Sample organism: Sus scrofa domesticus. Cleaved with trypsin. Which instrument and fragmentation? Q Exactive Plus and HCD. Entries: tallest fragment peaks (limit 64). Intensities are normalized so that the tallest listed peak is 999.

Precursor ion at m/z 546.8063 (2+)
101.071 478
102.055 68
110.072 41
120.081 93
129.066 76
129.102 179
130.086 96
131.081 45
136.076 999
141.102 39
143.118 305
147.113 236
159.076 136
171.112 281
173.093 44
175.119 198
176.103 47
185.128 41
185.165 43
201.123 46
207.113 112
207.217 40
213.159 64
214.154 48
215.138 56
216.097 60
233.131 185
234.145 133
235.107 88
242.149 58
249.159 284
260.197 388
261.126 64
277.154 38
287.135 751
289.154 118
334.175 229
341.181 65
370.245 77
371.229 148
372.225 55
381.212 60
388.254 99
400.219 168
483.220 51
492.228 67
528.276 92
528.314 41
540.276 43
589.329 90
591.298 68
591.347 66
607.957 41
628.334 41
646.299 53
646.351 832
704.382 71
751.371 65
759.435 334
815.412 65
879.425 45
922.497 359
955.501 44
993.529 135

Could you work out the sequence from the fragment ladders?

Precursor record: m/z 546.8063 | charge 2+ | neutral mass 1091.598 Da.

Reading the y ions from the C-terminus, with water plus a proton (19.018) as the start:
y1 147.113: +128.095 = K
y2 260.197: +113.084 = L/I
y? 589.329: +329.132 = residues not identified by this step
y? 646.351: +57.022 = G
y? 759.435: +113.084 = L/I
y? 922.497: +163.062 = Y
y? 993.529: +71.032 = A
Beyond the last y ion, up to the whole peptide (MH+): 99.08 = V

b-ion ladder, read starting at the N-terminus, from a single proton (1.007):
b2 171.112: +170.105 = possibly A + V, or G + L/I
b3 334.175: +163.063 = Y

Sequence with mass gaps: VAYLG[329.132 Da]LK. L stands for leucine or isoleucine, which have the same mass.

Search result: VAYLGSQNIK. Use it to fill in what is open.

329.132: SQN, 329.134 by calculation
Total: 1091.598 Da calculated, 1091.598 Da from the precursor.

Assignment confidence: 0.85
Also possible: VAYLGSNQIK (confidence 0.10)
Marked peaks, taking the likeliest candidate:
147.113  y1
260.197  y2
589.329  y5
646.351  y6
759.435  y7
922.497  y8
993.529  y9
171.112  b2
334.175  b3
129.102  y1-18
130.086  y1-17
628.334  y6-18
143.118  a2
207.113  int AY-28
216.097  int SQ
235.107  int AY
249.159  int YL-28
277.154  int YL
101.071  imm(Q)
136.076  imm(Y)